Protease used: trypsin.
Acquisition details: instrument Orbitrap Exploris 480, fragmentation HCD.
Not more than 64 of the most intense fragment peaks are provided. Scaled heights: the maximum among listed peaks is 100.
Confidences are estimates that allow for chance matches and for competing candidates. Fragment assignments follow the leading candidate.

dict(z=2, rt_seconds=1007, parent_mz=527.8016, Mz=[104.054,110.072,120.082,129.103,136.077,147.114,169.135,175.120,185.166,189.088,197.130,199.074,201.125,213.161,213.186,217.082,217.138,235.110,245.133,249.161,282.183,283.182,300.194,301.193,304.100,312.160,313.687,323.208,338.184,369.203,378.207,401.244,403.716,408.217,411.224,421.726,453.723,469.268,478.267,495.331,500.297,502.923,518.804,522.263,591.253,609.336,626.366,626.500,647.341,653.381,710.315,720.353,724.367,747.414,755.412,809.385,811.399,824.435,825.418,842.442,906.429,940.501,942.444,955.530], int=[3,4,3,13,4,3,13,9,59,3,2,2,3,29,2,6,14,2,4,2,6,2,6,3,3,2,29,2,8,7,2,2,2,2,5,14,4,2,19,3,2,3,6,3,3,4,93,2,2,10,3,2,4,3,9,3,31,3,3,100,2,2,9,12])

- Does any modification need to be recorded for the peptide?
  No modification to report.

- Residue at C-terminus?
  Arginine [R].

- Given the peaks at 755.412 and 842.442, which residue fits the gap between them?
  Spacing 87.030 -> serine (S), residue mass 87.032.

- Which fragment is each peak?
  y1 175.12, y5 626.37, y5++ 313.69, y6 755.41, y6++ 378.21, y7 842.44, y7++ 421.73, y8 955.53, y8++ 478.27, b2 213.16, b3 300.19, y5-NH3 609.34, y6-H2O++ 369.20, y7-H2O 824.44, y7-NH3 825.42, b3-H2O 282.18, b4-H2O 411.22, a2 185.17, internal SE-CO 189.09, internal SE-H2O 199.07, internal LS 201.13, internal SE 217.08, internal PPK 323.21

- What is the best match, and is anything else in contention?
  VLSEPPKER
Confidence: 0.99
Alternatives: nothing close

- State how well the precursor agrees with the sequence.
  The theoretical m/z is 527.7982, which gives an error of +6.4 ppm.

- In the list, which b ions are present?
  b2 and b3.